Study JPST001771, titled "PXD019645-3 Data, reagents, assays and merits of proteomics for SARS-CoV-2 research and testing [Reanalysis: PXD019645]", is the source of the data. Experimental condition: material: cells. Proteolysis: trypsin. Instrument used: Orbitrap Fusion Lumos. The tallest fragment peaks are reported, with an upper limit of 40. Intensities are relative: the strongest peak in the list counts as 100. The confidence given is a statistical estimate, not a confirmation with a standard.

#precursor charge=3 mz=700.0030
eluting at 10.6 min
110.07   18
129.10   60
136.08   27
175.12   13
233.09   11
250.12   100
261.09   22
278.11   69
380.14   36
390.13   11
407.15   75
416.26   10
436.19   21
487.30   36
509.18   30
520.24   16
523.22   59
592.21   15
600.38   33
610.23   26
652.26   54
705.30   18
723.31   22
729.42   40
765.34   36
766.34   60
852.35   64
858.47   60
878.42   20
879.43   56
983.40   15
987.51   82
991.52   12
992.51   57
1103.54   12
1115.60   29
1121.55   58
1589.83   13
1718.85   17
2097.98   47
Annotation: 175.12 = y1+ +R, 416.26 = y3+ +QL, 487.30 = y4+ +A, 600.38 = y5+ +I, 729.42 = y6+ +E, 858.47 = y7+ +E, 987.51 = y8+ +E, 1115.60 = y9+ +K, 1589.83 = y13+, 1718.85 = y14+ +E, 380.14 = b3+ +[Gln->pyro-Glu]-QMH, 509.18 = b4+ +E, 610.23 = b5+ +T, 723.31 = b6+ +L, 852.35 = b7+ +E, 983.40 = b8+ +M, 592.21 = b5-H2O+, 705.30 = b6-H2O+, 2097.98 = precursor+, 110.07 = H immonium
Shortlist:
#1 [Gln->pyro-Glu]-QMHETLEMKEEEIAQLR, very strong, 99%
Mods: cyclisation to pyroglutamate on the N-terminus; Elemental formula: C88H144N24O31S2; Calculated mass: 2096.9871 Da; Explained intensity: 43%; Stretches of unproven order: Q1-H3, Q15-L16